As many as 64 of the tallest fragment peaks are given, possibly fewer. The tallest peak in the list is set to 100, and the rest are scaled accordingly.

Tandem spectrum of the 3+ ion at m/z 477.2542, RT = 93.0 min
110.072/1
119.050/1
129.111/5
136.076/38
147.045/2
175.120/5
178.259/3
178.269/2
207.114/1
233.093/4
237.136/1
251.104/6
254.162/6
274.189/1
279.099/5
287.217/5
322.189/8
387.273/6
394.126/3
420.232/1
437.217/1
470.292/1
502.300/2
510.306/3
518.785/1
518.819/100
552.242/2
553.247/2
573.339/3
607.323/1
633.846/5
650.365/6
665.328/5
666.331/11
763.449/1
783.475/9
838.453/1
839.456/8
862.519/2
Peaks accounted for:
175.120	y1
274.189	y2
387.273	y3
502.300	y4
573.339	y5
783.475	y7
470.292	y8^2
518.819	y9^2
633.846	y11^2
279.099	b2
394.126	b3
510.306	y9-NH3^2
251.104	a2
254.162	internal PR
650.365	internal PRPIAD
136.076	imm. Y
Best hit: YDDPRPIADIVR [very strong]
Modified residues: none; Chemical formula: C63H100N18O20; Calculated mass: 1428.7361 Da; Matched intensity: 74%; Bond coverage: 10 of 11; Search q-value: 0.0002; Source protein: Plasmid partitioning protein RepAf2 (repAf2, Q2JZ81); Location: 182-193

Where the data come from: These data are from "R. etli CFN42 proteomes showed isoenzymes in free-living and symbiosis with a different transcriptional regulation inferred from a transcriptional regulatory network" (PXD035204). Sample organism: Rhizobium etli CFN 42. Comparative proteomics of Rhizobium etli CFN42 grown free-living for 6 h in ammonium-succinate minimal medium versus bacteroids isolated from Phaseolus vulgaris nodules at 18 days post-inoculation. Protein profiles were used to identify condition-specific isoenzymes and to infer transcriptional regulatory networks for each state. Sample details: strain: CFN42; material: bacteroids from root nodules; setting: symbiosis with Phaseolus vulgaris; time: 18 days post-inoculation. For digestion, trypsin was used. Instrument: LTQ, HCD.